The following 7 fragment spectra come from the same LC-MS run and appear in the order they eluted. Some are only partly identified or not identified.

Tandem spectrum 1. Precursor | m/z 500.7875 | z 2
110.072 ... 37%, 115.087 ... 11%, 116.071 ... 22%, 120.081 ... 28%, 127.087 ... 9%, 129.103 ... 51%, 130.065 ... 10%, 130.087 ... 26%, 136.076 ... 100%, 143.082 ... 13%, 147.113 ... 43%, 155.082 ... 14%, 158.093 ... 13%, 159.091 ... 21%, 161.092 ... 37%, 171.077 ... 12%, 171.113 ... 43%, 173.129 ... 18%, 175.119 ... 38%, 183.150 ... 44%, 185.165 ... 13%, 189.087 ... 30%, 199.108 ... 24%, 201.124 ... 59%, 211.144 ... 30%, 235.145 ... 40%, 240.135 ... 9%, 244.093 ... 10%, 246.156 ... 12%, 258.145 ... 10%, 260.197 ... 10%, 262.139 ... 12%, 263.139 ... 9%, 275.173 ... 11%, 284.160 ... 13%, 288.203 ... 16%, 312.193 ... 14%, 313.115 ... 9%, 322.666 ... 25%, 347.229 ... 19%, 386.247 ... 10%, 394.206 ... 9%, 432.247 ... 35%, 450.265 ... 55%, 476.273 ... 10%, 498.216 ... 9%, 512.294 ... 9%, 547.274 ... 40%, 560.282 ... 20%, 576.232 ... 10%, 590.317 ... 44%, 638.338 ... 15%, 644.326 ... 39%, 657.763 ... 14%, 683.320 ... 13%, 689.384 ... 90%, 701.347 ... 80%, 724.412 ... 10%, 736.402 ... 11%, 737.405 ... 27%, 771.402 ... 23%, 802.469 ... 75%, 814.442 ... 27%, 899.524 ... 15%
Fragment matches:
- y1-18, 129.103
- y1-17, 130.087
- y1, 147.113
- a2, 171.113
- b2, 199.108
- y2, 260.197
- b3, 312.193
- y3, 347.229
- y8^2, 450.265
- y4, 476.273
- y5, 590.317
- y6, 689.384
- y7, 802.469
- y8, 899.524
Peptide matches:
#1 TPLVNESLK, 99%
Precursor mass error: +0.4 ppm; Matched intensity: 31%; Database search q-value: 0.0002

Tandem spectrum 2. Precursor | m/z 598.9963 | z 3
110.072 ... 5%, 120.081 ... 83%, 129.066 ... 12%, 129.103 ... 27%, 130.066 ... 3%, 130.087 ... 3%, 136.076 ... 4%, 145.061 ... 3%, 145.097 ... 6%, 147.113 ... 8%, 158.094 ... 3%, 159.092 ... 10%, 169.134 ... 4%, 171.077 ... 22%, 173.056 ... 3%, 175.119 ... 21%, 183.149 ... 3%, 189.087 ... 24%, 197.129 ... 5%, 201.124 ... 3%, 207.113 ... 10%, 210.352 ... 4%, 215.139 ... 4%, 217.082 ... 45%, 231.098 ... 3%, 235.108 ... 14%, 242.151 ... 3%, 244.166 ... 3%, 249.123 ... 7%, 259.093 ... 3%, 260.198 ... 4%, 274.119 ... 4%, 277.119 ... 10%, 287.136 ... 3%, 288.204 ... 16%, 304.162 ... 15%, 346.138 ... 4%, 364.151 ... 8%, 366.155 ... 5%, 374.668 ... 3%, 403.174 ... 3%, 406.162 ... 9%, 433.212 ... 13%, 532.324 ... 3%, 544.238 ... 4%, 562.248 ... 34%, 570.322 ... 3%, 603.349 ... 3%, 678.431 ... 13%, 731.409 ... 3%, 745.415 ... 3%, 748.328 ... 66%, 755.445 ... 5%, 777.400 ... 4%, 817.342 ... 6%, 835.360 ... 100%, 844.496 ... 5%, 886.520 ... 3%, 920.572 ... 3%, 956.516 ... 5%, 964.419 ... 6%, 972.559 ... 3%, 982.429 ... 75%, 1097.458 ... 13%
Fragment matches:
- imm H, 110.072
- y1-17, 158.094
- y1, 175.119
- y2, 288.204
- y5, 603.349
- y6, 731.409
- y13^2, 777.400
- y7, 844.496
- y8, 972.559
Peptide matches:
#1 LKDELSHQLQLSDIR, 90%
Precursor mass error: +2.0 ppm; Matched intensity: 8%; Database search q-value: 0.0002
Looks chimeric with: TDFSWEEER, 2+, precursor 599.75. Ions: b2 217.082, y2 304.162, b3 364.151, y4 562.248, y5 748.328, y6 835.360, y7 982.429, y8 1097.458

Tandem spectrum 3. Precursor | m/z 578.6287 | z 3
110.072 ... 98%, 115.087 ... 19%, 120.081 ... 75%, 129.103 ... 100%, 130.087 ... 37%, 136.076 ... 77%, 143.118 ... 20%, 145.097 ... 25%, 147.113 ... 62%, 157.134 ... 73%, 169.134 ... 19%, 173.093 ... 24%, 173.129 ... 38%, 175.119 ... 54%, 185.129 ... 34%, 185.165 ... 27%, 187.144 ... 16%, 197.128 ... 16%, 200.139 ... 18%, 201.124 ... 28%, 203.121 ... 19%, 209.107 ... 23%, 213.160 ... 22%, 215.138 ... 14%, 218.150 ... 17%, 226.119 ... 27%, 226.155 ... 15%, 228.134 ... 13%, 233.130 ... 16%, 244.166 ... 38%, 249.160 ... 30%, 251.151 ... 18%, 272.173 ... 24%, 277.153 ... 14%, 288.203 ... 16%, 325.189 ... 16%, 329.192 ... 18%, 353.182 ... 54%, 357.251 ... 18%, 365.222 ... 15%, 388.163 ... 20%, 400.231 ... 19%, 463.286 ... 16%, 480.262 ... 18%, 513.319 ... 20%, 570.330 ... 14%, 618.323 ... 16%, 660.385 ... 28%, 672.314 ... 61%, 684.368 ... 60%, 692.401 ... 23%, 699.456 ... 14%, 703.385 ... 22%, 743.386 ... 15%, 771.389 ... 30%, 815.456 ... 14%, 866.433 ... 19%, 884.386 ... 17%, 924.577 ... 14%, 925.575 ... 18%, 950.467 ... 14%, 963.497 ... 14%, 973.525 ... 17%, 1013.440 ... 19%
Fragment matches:
- y1-18, 129.103
- y1-17, 130.087
- imm Y, 136.076
- y1, 147.113
- y3, 357.251
- b6, 672.314
- y7, 703.385
- a7, 743.386
- b7, 771.389
- y9, 963.497
Peptide matches:
#1 RPMASEVPYASGMPIK, 85%
Precursor mass error: +0.1 ppm; Matched intensity: 24%; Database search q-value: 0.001

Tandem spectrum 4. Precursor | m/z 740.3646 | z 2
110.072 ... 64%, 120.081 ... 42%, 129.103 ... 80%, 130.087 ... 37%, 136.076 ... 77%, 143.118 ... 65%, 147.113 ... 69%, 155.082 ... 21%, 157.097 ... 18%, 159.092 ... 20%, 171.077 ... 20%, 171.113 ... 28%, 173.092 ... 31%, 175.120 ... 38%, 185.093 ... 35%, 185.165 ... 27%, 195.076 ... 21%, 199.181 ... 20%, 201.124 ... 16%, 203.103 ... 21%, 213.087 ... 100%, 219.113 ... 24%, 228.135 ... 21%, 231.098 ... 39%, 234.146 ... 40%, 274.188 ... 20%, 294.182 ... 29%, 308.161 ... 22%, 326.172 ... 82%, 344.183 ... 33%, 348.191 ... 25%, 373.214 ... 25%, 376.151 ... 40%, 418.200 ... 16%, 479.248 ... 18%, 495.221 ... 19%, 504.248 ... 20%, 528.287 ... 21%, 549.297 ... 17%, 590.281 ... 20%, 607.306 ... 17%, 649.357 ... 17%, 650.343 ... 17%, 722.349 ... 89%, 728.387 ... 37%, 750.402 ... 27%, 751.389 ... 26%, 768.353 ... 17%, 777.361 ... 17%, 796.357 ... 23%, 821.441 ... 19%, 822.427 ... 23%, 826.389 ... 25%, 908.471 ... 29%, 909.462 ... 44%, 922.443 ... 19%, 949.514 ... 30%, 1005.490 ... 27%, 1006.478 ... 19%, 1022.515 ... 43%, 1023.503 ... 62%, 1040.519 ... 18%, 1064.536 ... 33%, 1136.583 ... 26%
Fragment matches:
- imm F, 120.081
- y1-18, 129.103
- y1-17, 130.087
- a2, 143.118
- y1, 147.113
- b2, 171.113
- b3, 228.135
- y2, 294.182
- y8, 949.514
- y9, 1064.536
Peptide matches:
#1 GIGGMDGTQQQIFK, 90%
Precursor mass error: -2.8 ppm; Matched intensity: 21%; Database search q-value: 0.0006

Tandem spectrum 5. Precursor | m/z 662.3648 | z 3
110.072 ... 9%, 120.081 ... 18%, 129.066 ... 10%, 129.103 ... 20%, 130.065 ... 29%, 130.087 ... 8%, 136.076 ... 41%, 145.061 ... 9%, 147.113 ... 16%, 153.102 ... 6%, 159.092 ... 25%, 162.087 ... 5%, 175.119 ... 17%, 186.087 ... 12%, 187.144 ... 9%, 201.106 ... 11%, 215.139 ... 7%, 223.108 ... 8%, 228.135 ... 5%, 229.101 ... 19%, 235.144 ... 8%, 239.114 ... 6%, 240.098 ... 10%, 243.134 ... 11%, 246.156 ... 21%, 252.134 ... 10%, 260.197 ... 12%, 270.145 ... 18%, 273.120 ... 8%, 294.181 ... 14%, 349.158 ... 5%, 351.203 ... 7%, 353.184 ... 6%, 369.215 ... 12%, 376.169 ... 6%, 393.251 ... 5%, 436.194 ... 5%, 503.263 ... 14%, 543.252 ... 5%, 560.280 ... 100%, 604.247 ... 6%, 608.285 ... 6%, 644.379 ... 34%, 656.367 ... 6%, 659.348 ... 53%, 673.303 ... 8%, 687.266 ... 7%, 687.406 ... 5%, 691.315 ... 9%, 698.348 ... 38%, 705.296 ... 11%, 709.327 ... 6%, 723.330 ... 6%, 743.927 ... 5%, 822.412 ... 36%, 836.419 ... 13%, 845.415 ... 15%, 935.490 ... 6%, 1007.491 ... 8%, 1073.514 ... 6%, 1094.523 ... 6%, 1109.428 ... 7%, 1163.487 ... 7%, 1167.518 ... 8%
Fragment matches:
- y1-18, 129.103
- y1-17, 130.087
- y1, 147.113
- b2-18, 239.114
- b2-17, 240.098
- y2, 260.197
- b3-17, 353.184
- prec-18^3, 656.367
- y12^2, 743.927
Peptide matches:
#1 QQLELLEEDKKELELK, 60%
Looks chimeric with: FNQVLDQFGEK, 2+, precursor 662.83. Ions: y6 723.330, y7 836.419, b7 845.415, y8 935.490

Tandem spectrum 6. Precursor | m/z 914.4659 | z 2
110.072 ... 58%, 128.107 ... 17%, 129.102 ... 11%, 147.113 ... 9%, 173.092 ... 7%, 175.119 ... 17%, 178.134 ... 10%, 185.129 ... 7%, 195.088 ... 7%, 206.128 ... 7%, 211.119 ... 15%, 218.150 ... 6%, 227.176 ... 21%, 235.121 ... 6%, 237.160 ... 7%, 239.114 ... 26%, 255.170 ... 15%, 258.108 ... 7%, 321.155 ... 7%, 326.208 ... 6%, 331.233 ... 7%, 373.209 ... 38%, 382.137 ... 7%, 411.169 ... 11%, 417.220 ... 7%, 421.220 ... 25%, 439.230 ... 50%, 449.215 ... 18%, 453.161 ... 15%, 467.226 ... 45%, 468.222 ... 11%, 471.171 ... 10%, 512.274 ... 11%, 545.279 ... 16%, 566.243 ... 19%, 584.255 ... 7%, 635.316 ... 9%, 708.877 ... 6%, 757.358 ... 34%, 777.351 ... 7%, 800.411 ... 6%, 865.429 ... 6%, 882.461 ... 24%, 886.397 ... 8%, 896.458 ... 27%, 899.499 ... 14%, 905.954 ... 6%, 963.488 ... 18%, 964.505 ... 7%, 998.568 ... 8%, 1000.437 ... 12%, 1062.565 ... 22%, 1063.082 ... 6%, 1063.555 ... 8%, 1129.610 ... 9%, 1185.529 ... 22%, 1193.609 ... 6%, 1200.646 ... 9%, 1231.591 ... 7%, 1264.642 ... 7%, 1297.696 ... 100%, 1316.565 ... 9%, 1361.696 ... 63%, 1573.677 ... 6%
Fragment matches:
- imm H, 110.072
- y1, 175.119
- a4, 439.230
- b4-18, 449.215
- b4, 467.226
- b6, 635.316
- y15^2, 800.411
- b8, 865.429
- prec-64^2, 882.461
- y9-64, 899.499
- prec-17^2, 905.954
- y9, 963.488
- y10-64, 998.568
- y10, 1062.565
- y11-64, 1129.610
- y11, 1193.609
- y12-64, 1200.646
- y12, 1264.642
- y13-64, 1297.696
- y13, 1361.696
Peptide matches:
#1 LDTHPAMVTVLEM[Oxidation]GAAR, 90%
Precursor mass error: +8.4 ppm; Matched intensity: 48%; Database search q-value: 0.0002

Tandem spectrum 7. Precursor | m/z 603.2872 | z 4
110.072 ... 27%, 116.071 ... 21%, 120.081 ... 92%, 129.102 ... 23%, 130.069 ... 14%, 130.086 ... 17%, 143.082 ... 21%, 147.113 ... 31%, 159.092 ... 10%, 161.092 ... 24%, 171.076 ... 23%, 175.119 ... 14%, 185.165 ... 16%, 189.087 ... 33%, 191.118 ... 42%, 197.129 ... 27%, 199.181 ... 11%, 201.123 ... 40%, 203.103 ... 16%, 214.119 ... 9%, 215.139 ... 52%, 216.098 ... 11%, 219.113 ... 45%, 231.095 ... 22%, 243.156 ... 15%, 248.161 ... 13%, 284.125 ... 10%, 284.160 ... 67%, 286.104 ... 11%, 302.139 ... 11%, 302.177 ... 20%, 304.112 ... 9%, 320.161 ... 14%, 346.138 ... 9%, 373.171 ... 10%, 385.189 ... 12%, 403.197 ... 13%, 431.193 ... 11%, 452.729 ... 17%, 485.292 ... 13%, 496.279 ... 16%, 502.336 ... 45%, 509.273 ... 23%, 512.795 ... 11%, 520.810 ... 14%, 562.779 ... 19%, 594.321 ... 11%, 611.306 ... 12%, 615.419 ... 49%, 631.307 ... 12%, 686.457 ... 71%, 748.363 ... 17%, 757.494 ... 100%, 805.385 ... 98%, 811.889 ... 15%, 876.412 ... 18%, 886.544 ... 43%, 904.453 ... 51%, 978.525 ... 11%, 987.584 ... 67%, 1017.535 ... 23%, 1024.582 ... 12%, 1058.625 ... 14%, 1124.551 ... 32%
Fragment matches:
- imm H, 110.072
- imm F, 120.081
- y1-18, 129.102
- y1-17, 130.086
- y1, 147.113
- imm W, 159.092
- y2-17, 201.123
- a2, 215.139
- internal STD-18, 286.104
- internal STD, 304.112
- internal GDLS, 373.171
- y11^2, 562.779
- y12^2, 631.307
- y15^2, 811.889
- y16^2, 876.412
- y11, 1124.551
Peptide matches:
#1 ELSTDIEDFVHPGHGDLSGWAK, 60%
Looks chimeric with: FATEAAITILR, 2+, precursor 603.35. Ions: y1 175.119, b2 219.113, b3 320.161, y4 502.336, y5 615.419, y6 686.457, y7 757.494, y9 987.584, y10 1058.625

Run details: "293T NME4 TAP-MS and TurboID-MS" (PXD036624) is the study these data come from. Biological source: Homo sapiens. The sample: strain: HEK293T; material: cells; treatment: bait: NME4. Protein cleavage by trypsin. MS instrument: Q Exactive HF | fragmentation: HCD.